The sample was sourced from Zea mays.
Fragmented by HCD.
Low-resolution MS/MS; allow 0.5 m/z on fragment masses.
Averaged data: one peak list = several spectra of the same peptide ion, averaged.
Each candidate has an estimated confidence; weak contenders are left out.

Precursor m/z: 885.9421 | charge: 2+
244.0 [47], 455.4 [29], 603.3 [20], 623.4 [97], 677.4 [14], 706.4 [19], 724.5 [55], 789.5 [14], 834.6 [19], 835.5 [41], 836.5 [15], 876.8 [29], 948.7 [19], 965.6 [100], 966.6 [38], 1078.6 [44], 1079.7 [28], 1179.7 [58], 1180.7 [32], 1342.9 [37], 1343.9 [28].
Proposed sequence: GQDGAYTILQTPAGHNK - fairly confident, 90%
Modifications: none
Molecular formula: C76H119N23O26
Intensity explained: 90%
Bond coverage: 7 of 16
Identified fragments: 455.4 = y4; 623.4 = y6; 724.5 = y7; 965.6 = y9; 1078.6 = y10; 1179.7 = y11; 1342.9 = y12; 706.4 = y7-H2O; 834.6 = y8-H2O; 835.5 = y8-NH3; 948.7 = y9-NH3; 789.5 = b8-NH3; 876.8 = parent-H2O 2+; 836.5 = y8-NH3 13C; 966.6 = y9 13C; 1079.7 = y10 13C; 1180.7 = y11 13C; 1343.9 = y12 13C